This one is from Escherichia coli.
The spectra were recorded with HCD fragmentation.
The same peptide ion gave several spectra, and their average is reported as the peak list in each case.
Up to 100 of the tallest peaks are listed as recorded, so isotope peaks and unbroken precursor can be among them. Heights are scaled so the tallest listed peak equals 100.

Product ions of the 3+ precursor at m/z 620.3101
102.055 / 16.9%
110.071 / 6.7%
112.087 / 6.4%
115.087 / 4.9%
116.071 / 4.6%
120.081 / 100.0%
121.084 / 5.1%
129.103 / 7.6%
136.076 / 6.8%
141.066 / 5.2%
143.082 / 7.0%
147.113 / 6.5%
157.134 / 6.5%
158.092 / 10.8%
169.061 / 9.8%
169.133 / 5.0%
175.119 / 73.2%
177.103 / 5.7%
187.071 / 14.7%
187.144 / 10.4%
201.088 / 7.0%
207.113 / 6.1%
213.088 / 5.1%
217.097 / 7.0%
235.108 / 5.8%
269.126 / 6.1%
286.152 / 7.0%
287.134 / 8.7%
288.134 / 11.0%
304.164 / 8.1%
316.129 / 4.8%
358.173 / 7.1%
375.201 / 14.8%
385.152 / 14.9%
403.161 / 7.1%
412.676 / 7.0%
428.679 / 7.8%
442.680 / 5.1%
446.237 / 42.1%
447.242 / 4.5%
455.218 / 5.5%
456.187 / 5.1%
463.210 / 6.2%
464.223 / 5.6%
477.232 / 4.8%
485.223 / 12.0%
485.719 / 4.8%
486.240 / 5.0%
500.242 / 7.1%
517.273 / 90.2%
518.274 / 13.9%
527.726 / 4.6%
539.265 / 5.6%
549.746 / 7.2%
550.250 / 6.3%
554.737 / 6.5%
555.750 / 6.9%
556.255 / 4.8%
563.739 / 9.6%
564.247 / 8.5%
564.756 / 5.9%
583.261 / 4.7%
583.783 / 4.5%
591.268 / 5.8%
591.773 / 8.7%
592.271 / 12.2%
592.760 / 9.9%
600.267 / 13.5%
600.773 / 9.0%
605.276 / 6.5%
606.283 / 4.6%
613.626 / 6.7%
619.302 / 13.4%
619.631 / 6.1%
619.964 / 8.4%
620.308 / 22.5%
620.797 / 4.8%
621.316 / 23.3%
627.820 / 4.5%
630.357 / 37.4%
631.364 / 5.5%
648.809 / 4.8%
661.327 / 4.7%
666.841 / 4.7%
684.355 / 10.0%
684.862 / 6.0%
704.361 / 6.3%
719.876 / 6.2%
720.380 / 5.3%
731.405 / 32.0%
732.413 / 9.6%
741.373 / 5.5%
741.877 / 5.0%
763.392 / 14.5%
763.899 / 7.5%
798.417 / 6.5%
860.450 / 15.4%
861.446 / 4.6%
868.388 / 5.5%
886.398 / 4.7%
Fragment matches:
immonium E 102.055
immonium R-NH3 112.087
internal-AA-CO 115.087
immonium F 120.081
immonium F iso1 121.084
internal-AA 143.082
y1-NH3+ 158.092
y1+ 175.119
internal-AE 201.088
internal-FS-CO 207.113
internal-FS-H2O 217.097
internal-FS 235.108
y2-H2O+ 286.152
y2-NH3+ 287.134
y2+ 304.164
y3-NH3+ 358.173
y3+ 375.201
y4+ 446.237
y4+ iso1 447.242
y5-NH3+ 500.242
y5+ 517.273
y5+ iso1 518.274
prec+++ 620.308
y6+ 630.357
y6+ iso1 631.364
y7+ 731.405
y7+ iso1 732.413
y8+ 860.450
y8+ iso1 861.446
b9-H2O+ 868.388
b9+ 886.398
Possible sequences:
1) EGFSALASTIETLAAAER with a sodium ion in place of a proton (+21.982 Da); the site is not settled (prob. 0.99)
Taxon: Escherichia coli